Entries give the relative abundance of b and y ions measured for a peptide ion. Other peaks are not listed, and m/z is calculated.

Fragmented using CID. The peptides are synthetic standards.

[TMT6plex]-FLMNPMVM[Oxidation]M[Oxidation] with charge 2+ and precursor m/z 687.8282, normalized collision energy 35
pk 313.089 46 (y2)
pk 377.239 3 (b1)
pk 412.157 12 (y3)
pk 490.323 5 (b2)
pk 543.198 2 (y4)
pk 621.363 16 (b3)
pk 640.250 49 (y5)
pk 735.406 52 (b4)
pk 754.293 11 (y6)
pk 832.459 1 (b5)
pk 885.334 3 (y7)
pk 963.499 27 (b6)
pk 998.418 2 (y8)
pk 1062.568 100 (b7)
pk 1209.603 17 (b8)

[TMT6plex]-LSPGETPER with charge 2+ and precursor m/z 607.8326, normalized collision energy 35
pk 175.119 8 (y1)
pk 316.156 1 (y5^2+)
pk 343.254 34 (b1)
pk 344.667 3 (y6^2+)
pk 401.214 9 (y3)
pk 430.286 44 (b2)
pk 502.262 96 (y4)
pk 584.361 12 (b4)
pk 631.305 2 (y5)
pk 688.326 5 (y6)
pk 713.403 100 (b5)
pk 785.379 52 (y7)
pk 814.451 45 (b6)
pk 872.411 59 (y8)
pk 1040.546 38 (b8)

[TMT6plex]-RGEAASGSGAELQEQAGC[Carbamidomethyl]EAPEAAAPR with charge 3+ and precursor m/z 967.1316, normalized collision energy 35
pk 272.172 2 (y2)
pk 343.209 7 (y3)
pk 357.708 1 (b5^2+)
pk 386.271 3 (b1)
pk 401.224 1 (b6^2+)
pk 414.246 5 (y4)
pk 473.251 1 (b8^2+)
pk 485.283 20 (y5)
pk 501.762 6 (b9^2+)
pk 536.248 1 (y10^2+)
pk 537.281 7 (b10^2+)
pk 572.335 4 (b3)
pk 600.277 1 (y12^2+)
pk 601.802 28 (b11^2+)
pk 614.326 2 (y6)
pk 643.372 3 (b4)
pk 658.344 18 (b12^2+)
pk 664.307 1 (y13^2+)
pk 711.378 83 (y7)
pk 714.410 7 (b5)
pk 722.373 46 (b13^2+)
pk 728.828 2 (y14^2+)
pk 782.416 40 (y8)
pk 786.894 61 (b14^2+)
pk 792.857 1 (y15^2+)
pk 801.442 4 (b6)
pk 849.399 1 (y16^2+)
pk 850.924 100 (b15^2+)
pk 858.463 4 (b7)
pk 886.442 52 (b16^2+)
pk 911.458 24 (y9)
pk 914.953 30 (b17^2+)
pk 945.495 12 (b8)
pk 949.439 15 (y18^2+)
pk 994.968 22 (b18^2+)
pk 1002.517 2 (b9)
pk 1049.977 1 (y21^2+)
pk 1059.490 78 (b19^2+)
pk 1071.489 19 (y10)
pk 1073.554 8 (b10)
pk 1095.008 61 (b20^2+)
pk 1128.510 76 (y11)
pk 1143.535 3 (b21^2+)
pk 1199.547 50 (y12)
pk 1202.596 18 (b11)
pk 1208.056 31 (b22^2+)
pk 1243.574 17 (b23^2+)
pk 1257.562 2 (y26^2+)
pk 1279.093 33 (b24^2+)
pk 1314.611 45 (b25^2+)
pk 1315.680 20 (b12)
pk 1327.606 22 (y13)
pk 1363.138 6 (b26^2+)
pk 1443.739 9 (b13)
pk 1456.649 18 (y14)
pk 1572.781 9 (b14)
pk 1584.707 7 (y15)
pk 1697.791 5 (y16)
pk 1700.840 3 (b15)
pk 1771.877 2 (b16)
pk 1828.899 2 (b17)

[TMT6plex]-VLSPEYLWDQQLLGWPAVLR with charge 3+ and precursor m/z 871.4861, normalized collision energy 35
pk 288.203 8 (y2)
pk 329.239 2 (b1)
pk 371.224 2 (y6^2+)
pk 387.271 2 (y3)
pk 442.323 6 (b2)
pk 456.277 2 (y8^2+)
pk 458.309 2 (y4)
pk 512.819 2 (y9^2+)
pk 529.355 10 (b3)
pk 555.361 100 (y5)
pk 576.848 1 (y10^2+)
pk 626.407 3 (b4)
pk 640.877 4 (y11^2+)
pk 698.391 5 (y12^2+)
pk 741.441 37 (y6)
pk 755.450 4 (b5)
pk 791.430 5 (y13^2+)
pk 798.462 47 (y7)
pk 847.972 7 (y14^2+)
pk 911.546 12 (y8)
pk 918.513 5 (b6)
pk 1024.630 5 (y9)
pk 1031.597 18 (b7)
pk 1042.552 2 (y17^2+)
pk 1142.610 2 (y19^2+)
pk 1152.689 2 (y10)
pk 1217.677 5 (b8)
pk 1280.747 4 (y11)
pk 1332.704 5 (b9)
pk 1395.774 2 (y12)
pk 1460.762 2 (b10)
pk 1588.821 2 (b11)

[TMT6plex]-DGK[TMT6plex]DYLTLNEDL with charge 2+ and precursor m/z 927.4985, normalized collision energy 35
pk 345.197 8 (b1)
pk 402.219 1 (b2)
pk 490.214 1 (y4)
pk 575.829 6 (b6^2+)
pk 603.298 1 (y5)
pk 626.353 7 (b7^2+)
pk 682.895 9 (b8^2+)
pk 704.346 2 (y6)
pk 739.916 27 (b9^2+)
pk 759.477 2 (b3)
pk 804.438 33 (b10^2+)
pk 817.430 1 (y7)
pk 861.951 100 (b11^2+)
pk 874.503 28 (b4)
pk 980.494 4 (y8)
pk 1037.567 3 (b5)
pk 1150.651 7 (b6)
pk 1251.698 2 (b7)
pk 1364.783 2 (b8)
pk 1509.800 8 (y11)

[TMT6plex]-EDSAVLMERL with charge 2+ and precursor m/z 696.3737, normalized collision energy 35
pk 288.203 19 (y2)
pk 331.189 10 (y5^2+)
pk 359.213 26 (b1)
pk 474.240 90 (b2)
pk 548.286 6 (y4)
pk 561.272 10 (b3)
pk 630.826 97 (b9^2+)
pk 632.309 23 (b4)
pk 661.370 13 (y5)
pk 731.377 48 (b5)
pk 760.439 6 (y6)
pk 831.476 6 (y7)
pk 844.461 52 (b6)
pk 918.508 100 (y8)
pk 975.502 23 (b7)
pk 1033.535 42 (y9)
pk 1104.544 26 (b8)

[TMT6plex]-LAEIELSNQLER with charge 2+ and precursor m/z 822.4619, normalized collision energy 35
pk 304.162 3 (y2)
pk 343.254 47 (b1)
pk 414.291 34 (b2)
pk 417.246 5 (y3)
pk 494.757 1 (y8^2+)
pk 543.334 100 (b3)
pk 545.304 10 (y4)
pk 551.299 1 (y9^2+)
pk 615.820 2 (y10^2+)
pk 651.338 2 (y11^2+)
pk 656.418 40 (b4)
pk 659.347 14 (y5)
pk 746.379 34 (y6)
pk 785.461 100 (b5)
pk 859.463 67 (y7)
pk 898.545 44 (b6)
pk 985.577 23 (b7)
pk 988.506 51 (y8)
pk 1099.620 9 (b8)
pk 1101.590 66 (y9)
pk 1227.678 17 (b9)
pk 1230.632 34 (y10)
pk 1301.670 78 (y11)
pk 1340.762 9 (b10)
pk 1469.805 27 (b11)